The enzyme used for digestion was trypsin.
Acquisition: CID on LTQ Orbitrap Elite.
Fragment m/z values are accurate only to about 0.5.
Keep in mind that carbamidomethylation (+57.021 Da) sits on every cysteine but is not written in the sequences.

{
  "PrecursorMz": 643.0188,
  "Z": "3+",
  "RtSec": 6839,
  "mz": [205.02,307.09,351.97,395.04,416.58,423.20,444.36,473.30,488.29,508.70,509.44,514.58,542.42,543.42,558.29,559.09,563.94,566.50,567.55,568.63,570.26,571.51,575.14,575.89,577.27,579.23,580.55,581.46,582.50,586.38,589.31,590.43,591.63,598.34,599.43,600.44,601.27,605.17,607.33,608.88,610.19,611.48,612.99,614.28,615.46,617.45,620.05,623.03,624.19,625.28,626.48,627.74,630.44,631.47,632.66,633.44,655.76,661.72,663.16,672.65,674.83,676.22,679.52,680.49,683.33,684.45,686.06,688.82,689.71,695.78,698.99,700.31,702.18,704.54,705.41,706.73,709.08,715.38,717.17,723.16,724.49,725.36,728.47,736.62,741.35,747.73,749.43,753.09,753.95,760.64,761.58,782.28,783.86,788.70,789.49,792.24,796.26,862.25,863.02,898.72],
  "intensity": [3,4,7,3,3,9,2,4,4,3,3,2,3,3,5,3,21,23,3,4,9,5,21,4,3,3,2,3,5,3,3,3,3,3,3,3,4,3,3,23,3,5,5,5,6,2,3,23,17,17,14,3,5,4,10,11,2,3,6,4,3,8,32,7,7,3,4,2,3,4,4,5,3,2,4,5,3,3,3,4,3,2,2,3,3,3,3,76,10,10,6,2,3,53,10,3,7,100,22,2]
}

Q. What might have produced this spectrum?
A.
* GFFAFILDALRDVDVTK (confidence 0.99)

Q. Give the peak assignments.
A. {"y6": 676.22, "y10 2+": 566.50, "y11 2+": 623.03, "y12 2+": 679.52, "y13 2+": 753.09, "y14 2+": 788.70, "y15 2+": 862.25, "y15 3+": 575.14, "b2": 205.02, "b4": 423.20, "b5": 570.26, "b6": 683.33, "b6 M+1": 684.45}

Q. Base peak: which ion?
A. That peak, m/z 862.25, is y15 2+: the last 15 residues (FAFILDALRDVDVTK), charge 2+.

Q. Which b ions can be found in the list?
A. b2, b4, b5 and b6.

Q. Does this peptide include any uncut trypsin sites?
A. The chain stayed uncut after R11, which makes 1.